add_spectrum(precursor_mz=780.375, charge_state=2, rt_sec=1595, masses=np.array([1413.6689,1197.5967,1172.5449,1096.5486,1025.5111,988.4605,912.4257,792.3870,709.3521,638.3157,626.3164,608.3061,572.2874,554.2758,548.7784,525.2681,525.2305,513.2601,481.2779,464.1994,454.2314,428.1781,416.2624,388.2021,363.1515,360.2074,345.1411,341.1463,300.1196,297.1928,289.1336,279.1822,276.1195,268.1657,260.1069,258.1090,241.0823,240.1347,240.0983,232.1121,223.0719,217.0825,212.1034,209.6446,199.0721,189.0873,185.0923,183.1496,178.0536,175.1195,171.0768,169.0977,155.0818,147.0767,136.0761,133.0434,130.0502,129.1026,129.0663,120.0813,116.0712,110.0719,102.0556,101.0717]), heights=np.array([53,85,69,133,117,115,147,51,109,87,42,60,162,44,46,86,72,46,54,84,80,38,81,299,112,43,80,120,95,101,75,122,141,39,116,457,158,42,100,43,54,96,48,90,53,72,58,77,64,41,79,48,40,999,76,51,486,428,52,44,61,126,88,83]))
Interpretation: KC[+57.0215]VPSPGGELATSEQ 99%
PTMs: carbamidomethylation on C2; Elemental formula: C64H106N18O25S; Matched intensity: 69%; Cleavages seen: 9 of 14; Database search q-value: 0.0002; Precursor neutral mass: 1558.735 Da; Order taken from the database: K1-C2, P4-S5, P6-E9
Explained peaks: 147.0767 y1 +Q, 276.1195 y2 +E, 363.1515 y3 +S, 464.1994 y4 +T, 988.4605 y10, 1172.5449 y12 +PS, 289.1336 b2 +KC[+57.0215], 388.2021 b3 +V, 572.2874 b5 +PS, 912.4257 b9, 1025.5111 b10 +L, 513.2601 b10 2+, 1096.5486 b11 +A, 548.7784 b11 2+, 1197.5967 b12 +T, 1413.6689 b14 +SE, 129.0663 y1-H2O, 130.0502 y1-NH3, 258.1090 y2-H2O, 345.1411 y3-H2O, 554.2758 b5-H2O, 360.2074 a3, 155.0818 internal PG, 171.0768 internal TS-H2O, 185.0923 internal PS, 189.0873 internal TS, 199.0721 internal SE-H2O, 212.1034 internal PGG, 217.0825 internal SE, 232.1121 internal C[+57.0215]V-CO, 260.1069 internal C[+57.0215]V, 341.1463 internal PGGE, 454.2314 internal PGGEL, 525.2305 internal PSPGGE, 525.2681 internal PGGELA, 101.0717 imm. Q, 102.0556 imm. E, 133.0434 imm. C(cam)

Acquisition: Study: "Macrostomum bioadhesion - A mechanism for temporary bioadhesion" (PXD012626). In terms of species, the sample is from Macrostomum lignano. The sample: strain: DV1; material: tail tissue; extract: deglycosylated. The digesting enzyme was Lys-N. Which instrument and fragmentation? Q Exactive and HCD.